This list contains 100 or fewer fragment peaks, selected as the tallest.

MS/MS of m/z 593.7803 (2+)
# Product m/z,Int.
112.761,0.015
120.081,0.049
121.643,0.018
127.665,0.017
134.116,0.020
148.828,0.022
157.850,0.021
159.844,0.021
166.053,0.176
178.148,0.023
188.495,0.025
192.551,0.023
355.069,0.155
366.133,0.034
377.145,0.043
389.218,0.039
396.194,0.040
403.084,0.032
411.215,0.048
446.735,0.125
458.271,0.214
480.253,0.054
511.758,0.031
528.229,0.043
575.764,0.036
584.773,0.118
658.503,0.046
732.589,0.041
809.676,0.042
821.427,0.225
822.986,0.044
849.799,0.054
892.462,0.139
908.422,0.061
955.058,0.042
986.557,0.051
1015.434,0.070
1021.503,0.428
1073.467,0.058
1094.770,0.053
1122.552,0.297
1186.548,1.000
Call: LTSRHPEAEM[Oxidation]
Estimated confidence: high, 98%
Modified residues: oxidation on M10 | Formula: C48H79N15O18S | Monoisotopic mass: 1185.5448 Da | Precursor mass error: +1.0 ppm | Cleavages seen: 5 of 9 | Order taken from the database: T2-R4, H5-E7
Explained peaks:
1186.548  precursor
1021.503  b9
821.427  b7
458.271  b4
166.053  y1
892.462  b8
446.735  b8²⁺
584.773  precursor-H2O²⁺
908.422  y8-CH4SO
1073.467  y9
411.215  b7²⁺
528.229  y9-H2O²⁺
366.133  y3

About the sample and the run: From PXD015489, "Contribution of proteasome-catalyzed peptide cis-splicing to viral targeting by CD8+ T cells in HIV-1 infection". The sample originates from Homo sapiens. Recorded for this sample: strain: CD4.221 HLA-C*03:03 transfectant; material: B cell line cells; treatment: HIV-1 NL4-3 infection; extract: HLA class I-bound peptides (W6/32 immunoprecipitation). Data were acquired on peptides that had not been treated with a protease. Run on Orbitrap Fusion Lumos.